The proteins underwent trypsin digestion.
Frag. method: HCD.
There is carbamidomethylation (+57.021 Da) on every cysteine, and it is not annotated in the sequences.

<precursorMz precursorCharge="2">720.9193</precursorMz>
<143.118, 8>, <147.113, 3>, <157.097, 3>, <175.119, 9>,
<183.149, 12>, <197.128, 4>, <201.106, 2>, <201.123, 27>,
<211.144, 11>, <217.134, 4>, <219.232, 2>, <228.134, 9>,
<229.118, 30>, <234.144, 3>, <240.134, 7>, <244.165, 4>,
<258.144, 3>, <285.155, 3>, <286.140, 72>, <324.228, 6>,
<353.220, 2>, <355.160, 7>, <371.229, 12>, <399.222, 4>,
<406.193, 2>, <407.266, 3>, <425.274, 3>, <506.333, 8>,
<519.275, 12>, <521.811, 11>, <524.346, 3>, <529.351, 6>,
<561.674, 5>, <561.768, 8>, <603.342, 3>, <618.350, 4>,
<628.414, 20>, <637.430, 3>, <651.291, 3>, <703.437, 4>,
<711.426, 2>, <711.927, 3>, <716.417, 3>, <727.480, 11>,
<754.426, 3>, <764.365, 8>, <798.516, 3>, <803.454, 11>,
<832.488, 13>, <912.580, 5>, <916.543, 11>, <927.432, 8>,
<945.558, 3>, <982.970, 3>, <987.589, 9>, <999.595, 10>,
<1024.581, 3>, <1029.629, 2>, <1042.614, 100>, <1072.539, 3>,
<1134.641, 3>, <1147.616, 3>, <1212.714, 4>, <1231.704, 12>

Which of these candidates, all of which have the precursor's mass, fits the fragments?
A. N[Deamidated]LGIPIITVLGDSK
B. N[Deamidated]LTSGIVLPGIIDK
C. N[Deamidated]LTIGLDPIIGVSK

A, N[Deamidated]LGIPIITVLGDSK. b and y ions that find a matching peak: 13 for A, 3 for B and 4 for C.

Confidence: almost certain, 99%
Fragment matches:
y1	147.113
internal IP-CO	183.149
a2	201.123
internal IP	211.144
b2	229.118
y2	234.144
a3	258.144
b3	286.140
internal IPI	324.228
a4	371.229
b4	399.222
y4	406.193
internal PIIT	425.274
y5	519.275
y10(2+)	521.811
internal PIITV	524.346
y6	618.350
internal PIITVL	637.430
y8	832.488
y9	945.558
y10	1042.614
y12	1212.714